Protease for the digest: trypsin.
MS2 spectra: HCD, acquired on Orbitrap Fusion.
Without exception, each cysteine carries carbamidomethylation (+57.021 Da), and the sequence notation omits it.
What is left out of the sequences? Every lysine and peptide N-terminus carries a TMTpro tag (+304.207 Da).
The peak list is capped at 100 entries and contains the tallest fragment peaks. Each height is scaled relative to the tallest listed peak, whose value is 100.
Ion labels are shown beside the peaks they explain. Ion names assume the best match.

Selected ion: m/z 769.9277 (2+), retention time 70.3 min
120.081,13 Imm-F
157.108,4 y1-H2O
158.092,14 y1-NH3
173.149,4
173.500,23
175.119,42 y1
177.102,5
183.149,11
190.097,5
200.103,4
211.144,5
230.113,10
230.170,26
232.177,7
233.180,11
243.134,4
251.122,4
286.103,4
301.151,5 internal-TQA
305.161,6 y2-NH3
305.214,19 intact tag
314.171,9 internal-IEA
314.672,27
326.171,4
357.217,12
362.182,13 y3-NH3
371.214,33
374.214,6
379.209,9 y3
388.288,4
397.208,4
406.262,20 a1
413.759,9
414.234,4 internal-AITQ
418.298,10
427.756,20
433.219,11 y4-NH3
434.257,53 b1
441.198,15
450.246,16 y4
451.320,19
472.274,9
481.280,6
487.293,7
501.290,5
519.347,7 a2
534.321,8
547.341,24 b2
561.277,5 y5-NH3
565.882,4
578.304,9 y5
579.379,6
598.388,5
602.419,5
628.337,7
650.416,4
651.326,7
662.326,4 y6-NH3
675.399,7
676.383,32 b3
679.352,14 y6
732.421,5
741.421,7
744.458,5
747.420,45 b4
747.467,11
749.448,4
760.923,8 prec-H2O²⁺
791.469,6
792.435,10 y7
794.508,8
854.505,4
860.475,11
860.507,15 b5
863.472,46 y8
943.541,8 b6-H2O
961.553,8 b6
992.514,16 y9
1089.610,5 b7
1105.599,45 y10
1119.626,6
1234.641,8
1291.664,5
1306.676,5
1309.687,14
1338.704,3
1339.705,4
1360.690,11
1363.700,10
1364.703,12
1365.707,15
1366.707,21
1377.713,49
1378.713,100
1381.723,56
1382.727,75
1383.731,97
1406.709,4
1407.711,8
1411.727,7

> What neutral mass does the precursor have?
Take the m/z, subtract 1.00728, multiply what remains by 2, and you get 1537.841 Da.

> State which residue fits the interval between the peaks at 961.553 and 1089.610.
The spacing of 128.057 matches glutamine (Q), whose residue mass is 128.059.

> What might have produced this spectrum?
EIEAITQAGFR
How sure: 0.99

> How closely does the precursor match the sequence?
theoretical_mz=769.9285; error=-1.1 ppm.

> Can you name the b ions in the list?
b1, b2, b3, b4, b5, b6 and b7.